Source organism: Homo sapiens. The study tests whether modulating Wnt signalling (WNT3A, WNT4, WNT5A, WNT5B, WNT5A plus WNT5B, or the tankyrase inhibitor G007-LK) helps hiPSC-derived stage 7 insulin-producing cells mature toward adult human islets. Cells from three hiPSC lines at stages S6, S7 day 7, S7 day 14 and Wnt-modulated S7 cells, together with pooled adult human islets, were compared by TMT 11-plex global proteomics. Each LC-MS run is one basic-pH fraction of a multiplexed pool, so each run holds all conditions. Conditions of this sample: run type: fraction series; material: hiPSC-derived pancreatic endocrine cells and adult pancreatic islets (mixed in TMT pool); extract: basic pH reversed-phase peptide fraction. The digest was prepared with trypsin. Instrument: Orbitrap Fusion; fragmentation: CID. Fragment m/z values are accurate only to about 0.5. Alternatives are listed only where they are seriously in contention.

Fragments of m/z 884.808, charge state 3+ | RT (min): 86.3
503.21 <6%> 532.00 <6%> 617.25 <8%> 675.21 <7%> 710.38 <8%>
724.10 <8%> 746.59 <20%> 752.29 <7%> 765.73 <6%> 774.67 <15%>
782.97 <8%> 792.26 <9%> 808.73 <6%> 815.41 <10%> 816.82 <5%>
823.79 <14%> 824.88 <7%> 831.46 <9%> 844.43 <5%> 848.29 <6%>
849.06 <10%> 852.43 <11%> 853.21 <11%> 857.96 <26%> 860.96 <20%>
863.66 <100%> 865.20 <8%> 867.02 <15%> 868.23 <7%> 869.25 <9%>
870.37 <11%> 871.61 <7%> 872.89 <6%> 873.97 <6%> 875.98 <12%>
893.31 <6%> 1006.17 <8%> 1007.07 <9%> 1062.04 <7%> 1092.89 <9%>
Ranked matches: {"[TMT6plex]-K[TMT6plex]M[Oxidation]QEAPESATVIFAGDTNLR": "90%"}
Modifications: a TMT 6/10/11-plex tag on the N-terminus, a TMT 6/10/11-plex tag on K1 and oxidation on M2; Molecular formula: C109[13C]8H192N28[15N]2O37S; Calculated monoisotopic mass: 2651.3994 Da; Explained intensity: 15%; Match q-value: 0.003; From protein: Tyrosyl-DNA phosphodiesterase 2 (TDP2, O95551); Position in protein: 247-266; Observed mass: 2651.402 Da
Annotation:
503.21 <6%>(y4) 532.00 <6%>(unknown) 617.25 <8%>(unknown) 675.21 <7%>(y6) 710.38 <8%>(unknown)
724.10 <8%>(b9++) 746.59 <20%>(unknown) 752.29 <7%>(unknown) 765.73 <6%>(unknown) 774.67 <15%>(b10++)
782.97 <8%>(unknown) 792.26 <9%>(unknown) 808.73 <6%>(unknown) 815.41 <10%>(unknown) 816.82 <5%>(unknown)
823.79 <14%>(b11++) 824.88 <7%>(unknown) 831.46 <9%>(y16++) 844.43 <5%>(b3-H2O) 848.29 <6%>(unknown)
849.06 <10%>(unknown) 852.43 <11%>(unknown) 853.21 <11%>(unknown) 857.96 <26%>(unknown) 860.96 <20%>(unknown)
863.66 <100%>(unknown) 865.20 <8%>(unknown) 867.02 <15%>(unknown) 868.23 <7%>(unknown) 869.25 <9%>(unknown)
870.37 <11%>(unknown) 871.61 <7%>(unknown) 872.89 <6%>(unknown) 873.97 <6%>(unknown) 875.98 <12%>(unknown)
893.31 <6%>(y8) 1006.17 <8%>(unknown) 1007.07 <9%>(unknown) 1062.04 <7%>(unknown) 1092.89 <9%>(unknown)